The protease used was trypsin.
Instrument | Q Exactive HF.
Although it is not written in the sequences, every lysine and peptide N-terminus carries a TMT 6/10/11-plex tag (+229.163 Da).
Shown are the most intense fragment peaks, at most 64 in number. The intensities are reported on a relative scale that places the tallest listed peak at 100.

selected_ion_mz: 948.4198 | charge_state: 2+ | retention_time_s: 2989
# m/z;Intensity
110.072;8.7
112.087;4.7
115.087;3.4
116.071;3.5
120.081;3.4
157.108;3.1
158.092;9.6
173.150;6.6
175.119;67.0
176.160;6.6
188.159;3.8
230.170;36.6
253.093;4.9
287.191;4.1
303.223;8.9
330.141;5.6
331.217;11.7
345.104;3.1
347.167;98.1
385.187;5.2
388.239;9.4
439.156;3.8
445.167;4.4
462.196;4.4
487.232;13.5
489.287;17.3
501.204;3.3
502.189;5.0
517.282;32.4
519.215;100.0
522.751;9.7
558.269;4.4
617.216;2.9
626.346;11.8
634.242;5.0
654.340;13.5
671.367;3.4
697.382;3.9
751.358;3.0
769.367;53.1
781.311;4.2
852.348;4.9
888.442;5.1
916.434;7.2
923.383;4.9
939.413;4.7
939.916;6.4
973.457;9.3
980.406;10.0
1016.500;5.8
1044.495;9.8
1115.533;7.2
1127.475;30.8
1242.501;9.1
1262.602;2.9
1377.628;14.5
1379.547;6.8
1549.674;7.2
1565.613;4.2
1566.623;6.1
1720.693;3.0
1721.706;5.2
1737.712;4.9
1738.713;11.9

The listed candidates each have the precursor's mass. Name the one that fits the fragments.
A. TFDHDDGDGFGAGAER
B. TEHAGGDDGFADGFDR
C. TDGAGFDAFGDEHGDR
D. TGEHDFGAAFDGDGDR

TGEHDFGAAFDGDGDR, choice D. Count the b and y ions that match: 4 for A, 4 for B, 6 for C and 26 for D.

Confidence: 99%
Ions assigned: 110.072 -> immonium H | 112.087 -> immonium R-NH3 | 120.081 -> immonium F | 157.108 -> y1-H2O | 158.092 -> y1-NH3 | 175.119 -> y1 | 230.170 -> cleaved tag | 253.093 -> internal-HD | 303.223 -> a1 | 330.141 -> y3-NH3 | 331.217 -> b1 | 345.104 -> internal-DGDG | 347.167 -> y3 | 388.239 -> b2 | 439.156 -> internal-GEHD | 445.167 -> y4-NH3 | 462.196 -> y4 | 489.287 -> a3 | 501.204 -> y5-H2O | 502.189 -> y5-NH3 | 517.282 -> b3 | 519.215 -> y5 | 522.751 -> b8++ | 558.269 -> b9++ | 617.216 -> y6-NH3 | 626.346 -> a4 | 634.242 -> y6 | 654.340 -> b4 | 751.358 -> b5-H2O | 769.367 -> b5 | 781.311 -> y7 | 852.348 -> y8 | 888.442 -> a6 | 916.434 -> b6 | 923.383 -> y9 | 939.413 -> parent-H2O++ | 939.916 -> parent-NH3++ | 973.457 -> b7 | 980.406 -> y10 | 1016.500 -> a8 | 1044.495 -> b8 | 1115.533 -> b9 | 1127.475 -> y11 | 1242.501 -> y12 | 1262.602 -> b10 | 1377.628 -> b11 | 1549.674 -> b13 | 1565.613 -> y15 | 1566.623 -> y15 isotope